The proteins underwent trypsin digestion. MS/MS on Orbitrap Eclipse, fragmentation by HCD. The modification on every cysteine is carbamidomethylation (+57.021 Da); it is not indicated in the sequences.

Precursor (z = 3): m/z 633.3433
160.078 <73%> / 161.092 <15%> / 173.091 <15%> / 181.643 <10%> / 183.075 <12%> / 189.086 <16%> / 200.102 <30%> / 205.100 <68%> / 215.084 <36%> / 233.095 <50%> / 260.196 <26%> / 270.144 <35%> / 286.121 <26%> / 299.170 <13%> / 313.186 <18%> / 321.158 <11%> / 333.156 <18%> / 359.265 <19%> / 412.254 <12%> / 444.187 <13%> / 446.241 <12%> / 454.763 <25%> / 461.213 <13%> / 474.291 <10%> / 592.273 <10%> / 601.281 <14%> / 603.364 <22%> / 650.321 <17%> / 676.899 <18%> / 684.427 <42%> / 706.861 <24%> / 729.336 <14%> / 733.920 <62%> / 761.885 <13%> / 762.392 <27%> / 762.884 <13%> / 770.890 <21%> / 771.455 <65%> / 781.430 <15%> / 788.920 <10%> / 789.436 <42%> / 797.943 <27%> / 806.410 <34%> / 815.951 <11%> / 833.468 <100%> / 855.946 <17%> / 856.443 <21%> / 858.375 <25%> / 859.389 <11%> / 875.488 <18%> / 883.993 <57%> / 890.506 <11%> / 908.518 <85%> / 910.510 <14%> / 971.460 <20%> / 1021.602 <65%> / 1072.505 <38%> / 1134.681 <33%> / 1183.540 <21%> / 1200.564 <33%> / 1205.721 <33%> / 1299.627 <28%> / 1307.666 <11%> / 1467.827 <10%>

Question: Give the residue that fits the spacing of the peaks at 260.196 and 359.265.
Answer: The gap amounts to 99.069; the matching residue is valine (V) at residue mass 99.068.

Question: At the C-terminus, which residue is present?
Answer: K (lysine).

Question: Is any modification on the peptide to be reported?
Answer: Nope.

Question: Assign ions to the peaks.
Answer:
  260.196 y2 +LK
  359.265 y3 +V
  474.291 y4 +D
  684.427 y6 +PI
  771.455 y7 +S
  908.518 y8 +H
  454.763 y8 2+
  1021.602 y9 +I
  1134.681 y10 +I
  1205.721 y11 +A
  603.364 y11 2+
  676.899 y12 2+ +F
  733.920 y13 2+ +N
  797.943 y14 2+ +Q
  833.468 y15 2+ +A
  883.993 y16 2+ +T
  233.095 b2 +MT
  890.506 y8-H2O
  789.436 y14-NH3 2+
  215.084 b2-H2O
  286.121 b3-H2O
  205.100 a2
  173.091 int. TA
  200.102 int. AQ
  333.156 int. NFA
  446.241 int. NFAI
  461.213 int. AQNF

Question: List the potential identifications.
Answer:
- MTAQNFAIIHSPIDVLK - 0.99

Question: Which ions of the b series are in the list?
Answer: b2.

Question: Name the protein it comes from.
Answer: Putative Xaa-Pro aminopeptidase FRA1 (FRA1, Q07825), residues 437 to 453.

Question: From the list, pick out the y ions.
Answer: y2, y3, y4, y6, y7, y8, y9, y10, y11, y12, y13, y14, y15 and y16.

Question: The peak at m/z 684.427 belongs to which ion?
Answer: m/z 684.427, ion y6, the last 6 residues (PIDVLK), charge 1+.